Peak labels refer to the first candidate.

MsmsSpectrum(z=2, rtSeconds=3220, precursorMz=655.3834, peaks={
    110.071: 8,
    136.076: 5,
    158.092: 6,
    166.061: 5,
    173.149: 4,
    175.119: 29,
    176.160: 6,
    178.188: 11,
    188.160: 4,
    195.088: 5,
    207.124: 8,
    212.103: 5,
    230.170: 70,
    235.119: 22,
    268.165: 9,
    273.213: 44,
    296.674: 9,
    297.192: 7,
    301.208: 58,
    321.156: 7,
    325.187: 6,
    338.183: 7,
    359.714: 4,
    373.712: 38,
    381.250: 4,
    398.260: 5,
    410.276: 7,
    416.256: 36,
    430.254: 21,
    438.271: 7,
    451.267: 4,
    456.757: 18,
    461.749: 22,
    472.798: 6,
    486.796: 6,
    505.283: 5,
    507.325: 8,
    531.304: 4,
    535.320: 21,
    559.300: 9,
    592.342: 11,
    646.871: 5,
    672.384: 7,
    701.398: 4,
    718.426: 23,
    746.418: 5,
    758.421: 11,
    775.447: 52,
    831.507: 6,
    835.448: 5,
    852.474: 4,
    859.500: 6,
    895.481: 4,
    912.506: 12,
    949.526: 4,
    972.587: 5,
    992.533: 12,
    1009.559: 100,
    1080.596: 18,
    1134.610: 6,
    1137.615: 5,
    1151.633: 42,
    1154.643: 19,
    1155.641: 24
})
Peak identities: {"y9": 1009.559, "cleaved tag": 230.170, "b1": 301.208, "y7": 775.447, "a1": 273.213, "b6++": 373.712, "y1": 175.119, "y6": 718.426, "int. PH": 235.119, "b7++": 430.254, "b3": 535.320, "y8++": 456.757, "y9-NH3": 992.533, "y8": 912.506, "b4": 592.342, "y7-NH3": 758.421, "int. PGL": 268.165, "int. PHGPGL": 559.300, "a3": 507.325, "int. PH-CO": 207.124, "Imm-H": 110.071, "y2": 338.183, "y2-NH3": 321.156, "b7": 859.500, "a7": 831.507, "b8++": 486.796, "y1-NH3": 158.092, "int. GPGL": 325.187, "y9++": 505.283, "b2": 398.260, "Imm-Y": 136.076, "int. GPG": 212.103, "precursor-NH3++": 646.871, "b6": 746.418, "b8": 972.587, "int. HG": 195.088, "y6-NH3": 701.398, "y8-NH3": 895.481, "y3": 451.267, "y6++": 359.714, "int. PGLI": 381.250}
Sequences that fit:
1. [TMT6plex]-APHGPGLIYR [very strong, 99%]
Modifications: a TMT 6/10/11-plex tag on the N-terminus | Precursor error: +1.3 ppm | Specificity: one end was not made by the enzyme

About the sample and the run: The sample was taken from Homo sapiens. Micro-dissected arteriolar rings lysed in urea/thiourea/CHAPS buffer, FASP tryptic digestion, TMT 10-plex labelling, pooled, high-pH reverse-phase offline fractionation, low-pH nano-LC-MS/MS with data-dependent top-15 HCD on Orbitrap. The proteins were cleaved with trypsin. Precursors were fragmented using HCD; instrument: Q Exactive.